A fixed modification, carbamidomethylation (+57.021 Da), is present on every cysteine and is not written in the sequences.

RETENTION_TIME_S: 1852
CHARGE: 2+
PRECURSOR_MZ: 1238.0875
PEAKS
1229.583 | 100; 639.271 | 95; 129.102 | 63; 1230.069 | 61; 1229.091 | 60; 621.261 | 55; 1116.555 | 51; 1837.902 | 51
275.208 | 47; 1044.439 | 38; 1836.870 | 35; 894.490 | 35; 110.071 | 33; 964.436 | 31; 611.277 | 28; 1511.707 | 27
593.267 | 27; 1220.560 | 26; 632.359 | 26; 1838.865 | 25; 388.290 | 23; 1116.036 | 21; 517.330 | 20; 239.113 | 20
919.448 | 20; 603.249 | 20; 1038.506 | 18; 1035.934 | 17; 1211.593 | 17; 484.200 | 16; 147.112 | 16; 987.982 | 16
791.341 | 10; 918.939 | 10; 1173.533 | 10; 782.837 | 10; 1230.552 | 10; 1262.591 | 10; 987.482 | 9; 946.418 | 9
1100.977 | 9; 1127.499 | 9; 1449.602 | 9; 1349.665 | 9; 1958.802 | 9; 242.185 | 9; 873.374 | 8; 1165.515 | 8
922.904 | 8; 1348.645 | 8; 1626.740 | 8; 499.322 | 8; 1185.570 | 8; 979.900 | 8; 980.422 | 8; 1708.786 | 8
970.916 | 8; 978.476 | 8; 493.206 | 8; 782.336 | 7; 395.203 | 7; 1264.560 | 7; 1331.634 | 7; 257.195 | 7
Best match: EN[Deamidated]GVTHPIDYHTTDYVDEIKK [confident]
Mods: deamidation on N2 | Chemical formula: C109H163N27O39 | Calculated monoisotopic mass: 2474.1601 Da | Precursor mass error: +0.1 ppm | Matched intensity: 70% | Bond coverage: 13 of 20 | Protein: Synaptic vesicle membrane protein VAT-1 homolog (VAT1, Q99536) | Location: 231-251 | Residues the ladder does not order: E1-N2, G3-T5, P7-I8, T12-D14, Y15-V16
Fragment matches: 110.07 -> imm H, 129.10 -> y1-H2O, 147.11 -> y1, 239.11 -> TH internal, 242.19 -> IK internal, 257.20 -> y2-H2O, 275.21 -> y2, 388.29 -> y3, 395.20 -> GVTH internal, 484.20 -> b5-H2O, 499.32 -> y4-H2O, 517.33 -> y4, 611.28 -> a6, 621.26 -> b6-H2O, 632.36 -> y5, 639.27 -> b6, 782.34 -> b14-H2O²⁺, 782.84 -> b14-NH3²⁺, 791.34 -> b14²⁺, 894.49 -> y7, 918.94 -> y15²⁺, 919.45 -> y15²⁺ M+1, 946.42 -> b9-H2O, 964.44 -> b9, 970.92 -> b17-H2O²⁺, 978.48 -> y16-H2O²⁺, 987.48 -> y16²⁺, 987.98 -> y16²⁺ M+1, 1035.93 -> b18-NH3²⁺, 1044.44 -> b18²⁺, 1100.98 -> b19²⁺, 1116.04 -> y19²⁺, 1127.50 -> b10, 1211.59 -> y10, 1229.09 -> precursor-H2O²⁺, 1229.58 -> precursor-NH3²⁺, 1264.56 -> b11, 1331.63 -> y11-NH3, 1449.60 -> b13-NH3, 1626.74 -> y13, 1836.87 -> y15, 1958.80 -> b17

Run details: Sample organism: Homo sapiens. The sample: run type: fraction series; strain: MHCC97H; material: cells; health: hepatocellular carcinoma; method: Q Exactive, data-dependent LC-MS/MS. Precursor fragmentation: HCD.